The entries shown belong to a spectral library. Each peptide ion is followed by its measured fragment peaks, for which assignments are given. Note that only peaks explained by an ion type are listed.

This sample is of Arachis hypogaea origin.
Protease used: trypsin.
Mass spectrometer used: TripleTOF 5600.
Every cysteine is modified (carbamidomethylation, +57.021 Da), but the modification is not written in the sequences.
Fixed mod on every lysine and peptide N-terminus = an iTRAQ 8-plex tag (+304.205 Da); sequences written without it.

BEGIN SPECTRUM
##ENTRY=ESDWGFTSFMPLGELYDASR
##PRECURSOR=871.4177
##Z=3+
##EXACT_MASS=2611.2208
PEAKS
1) 136.076, 10 Y immonium
2) 158.093, 4 y1-NH3
3) 159.092, 8 W immonium
4) 175.118, 11 y1
5) 183.148, 20 internal PL-CO
6) 187.071, 6 internal GE
7) 211.144, 9 internal PL
8) 268.166, 6 internal PLG
9) 300.156, 10 internal LGE
10) 305.212, 6 cleaved tag
11) 333.189, 38 y3
12) 342.185, 4 internal MPL
13) 392.183, 6 internal LYD
14) 397.211, 15 internal PLGE
15) 406.265, 5 a1
16) 431.187, 4 y4-NH3
17) 434.256, 26 b1
18) 448.207, 5 y4
19) 503.278, 4 b2-H2O
20) 521.287, 4 b2
21) 560.780, 4 y10²⁺
22) 611.285, 11 y5
23) 636.313, 50 b3
24) 724.369, 19 y6
25) 853.406, 5 y7
26) 861.412, 5 b5-H2O
27) 879.418, 77 b5
28) 910.430, 25 y8
29) 1023.520, 14 y9
30) 1026.469, 12 b6
31) 1109.507, 5 b7-H2O
32) 1120.570, 100 y10
33) 1127.540, 4 b7
34) 1196.566, 18 b8-H2O
35) 1214.544, 5 b8
36) 1251.583, 6 y11
37) 1343.624, 6 b9-H2O
38) 1361.605, 5 b9
END SPECTRUM
Match confidence: 99%